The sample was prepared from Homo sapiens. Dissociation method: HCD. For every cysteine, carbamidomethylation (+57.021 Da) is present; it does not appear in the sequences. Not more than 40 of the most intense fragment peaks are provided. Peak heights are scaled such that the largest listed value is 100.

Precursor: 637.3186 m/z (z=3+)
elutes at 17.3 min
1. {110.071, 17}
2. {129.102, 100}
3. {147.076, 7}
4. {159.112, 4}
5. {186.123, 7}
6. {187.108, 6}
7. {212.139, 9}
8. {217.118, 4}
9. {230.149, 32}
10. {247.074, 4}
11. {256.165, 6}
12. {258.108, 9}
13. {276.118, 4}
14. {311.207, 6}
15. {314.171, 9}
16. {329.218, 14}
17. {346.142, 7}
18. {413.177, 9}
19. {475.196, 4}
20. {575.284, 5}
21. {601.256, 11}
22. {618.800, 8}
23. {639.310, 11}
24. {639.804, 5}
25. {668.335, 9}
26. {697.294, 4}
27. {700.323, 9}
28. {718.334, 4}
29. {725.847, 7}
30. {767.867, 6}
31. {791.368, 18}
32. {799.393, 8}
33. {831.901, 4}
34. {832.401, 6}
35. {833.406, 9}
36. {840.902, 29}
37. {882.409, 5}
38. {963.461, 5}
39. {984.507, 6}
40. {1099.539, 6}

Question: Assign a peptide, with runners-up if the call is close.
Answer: TKVMDVHDGKVVSTHEQ [almost certain]

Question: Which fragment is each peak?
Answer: 110.071 -> immonium H | 147.076 -> y1 | 159.112 -> int. VS-CO | 186.123 -> int. GK | 187.108 -> int. VS | 212.139 -> b2-H2O | 230.149 -> b2 | 247.074 -> int. MD | 258.108 -> y2-H2O | 276.118 -> y2 | 311.207 -> b3-H2O | 329.218 -> b3 | 346.142 -> int. VMD | 413.177 -> y3 | 575.284 -> b5 | 601.256 -> y5 | 618.800 -> y11 2+ | 668.335 -> y12 2+ | 700.323 -> y6 | 725.847 -> y13 2+ | 791.368 -> y14 2+ | 799.393 -> y7 | 831.901 -> y15-H2O 2+ | 832.401 -> y15-H2O 2+ M+1 | 840.902 -> y15 2+ | 984.507 -> y9 | 1099.539 -> y10

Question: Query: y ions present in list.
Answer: y1, y2, y3, y5, y6, y7, y9, y10, y11, y12, y13, y14 and y15.

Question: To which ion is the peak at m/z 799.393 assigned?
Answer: At m/z 799.393 the ion is y7, which denotes the last 7 residues (VVSTHEQ), charge 1+.

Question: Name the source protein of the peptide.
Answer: Keratin, type I cytoskeletal 14 (KRT14, P02533), residues 450 to 466.